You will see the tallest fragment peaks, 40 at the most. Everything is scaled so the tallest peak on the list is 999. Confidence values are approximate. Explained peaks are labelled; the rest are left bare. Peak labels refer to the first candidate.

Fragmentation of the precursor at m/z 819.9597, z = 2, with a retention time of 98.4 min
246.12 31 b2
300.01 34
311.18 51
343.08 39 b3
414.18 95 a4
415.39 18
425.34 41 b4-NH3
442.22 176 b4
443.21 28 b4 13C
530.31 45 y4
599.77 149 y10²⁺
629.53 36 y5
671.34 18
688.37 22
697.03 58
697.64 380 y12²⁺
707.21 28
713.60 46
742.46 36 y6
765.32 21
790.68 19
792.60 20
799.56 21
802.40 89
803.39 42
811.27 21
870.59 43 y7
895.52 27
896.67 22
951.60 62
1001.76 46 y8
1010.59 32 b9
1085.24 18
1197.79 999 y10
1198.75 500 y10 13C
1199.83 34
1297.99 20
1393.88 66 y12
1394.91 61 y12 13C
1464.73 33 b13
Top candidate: MNPVPVMQLVEIIR
Match confidence: weak, 50%
Close rivals: MNPVPVMQLVELIR [weak, 50%]
Precursor neutral mass: 1637.905 Da

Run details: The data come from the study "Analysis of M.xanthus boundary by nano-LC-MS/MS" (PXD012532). Species: Myxococcus xanthus DK 1622. Experimental condition: strain: DK1622; material: colony cells from interaction zone; medium: CTT agar (1.5%); pairing: wild type with wild type (non-boundary); genotype: wild type. Digest: trypsin. MS/MS on LTQ Orbitrap Velos, fragmentation by CID. MS2 resolution: low (0.5 m/z tolerance).